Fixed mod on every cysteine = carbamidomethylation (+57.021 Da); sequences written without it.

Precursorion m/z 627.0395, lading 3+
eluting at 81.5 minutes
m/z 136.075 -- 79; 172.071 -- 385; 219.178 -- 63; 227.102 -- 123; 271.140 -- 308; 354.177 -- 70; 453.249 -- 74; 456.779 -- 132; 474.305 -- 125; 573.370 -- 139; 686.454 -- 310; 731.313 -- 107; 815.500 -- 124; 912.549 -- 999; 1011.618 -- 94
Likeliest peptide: GNVLLEK[+114.0429]VPEIVSVLR
How sure: very high
Other possibilities: none found
Modifications: a diglycine remnant of ubiquitin on K7; Chemical formula: C84H147N23O25; Calculated monoisotopic mass: 1878.0938 Da; Mass error: +1.5 ppm; Explained intensity: 87%; Bonds covered: 8 of 15; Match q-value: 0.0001
Identified fragments:
- b2, 172.07
- PE internal, 227.10
- b3, 271.14
- y8++, 456.78
- y4, 474.31
- y5, 573.37
- y6, 686.45
- y7, 815.50
- y8, 912.55
- y9, 1011.62

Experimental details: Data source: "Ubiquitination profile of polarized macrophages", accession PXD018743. Derived from Mus musculus. Conditions of this sample: material: macrophages; treatment: interleukin-4; extract: K-ε-GG ubiquitin remnant peptide enrichment. Proteins were subjected to digestion with trypsin. Instrument used: Q Exactive. Fragmentation used: HCD.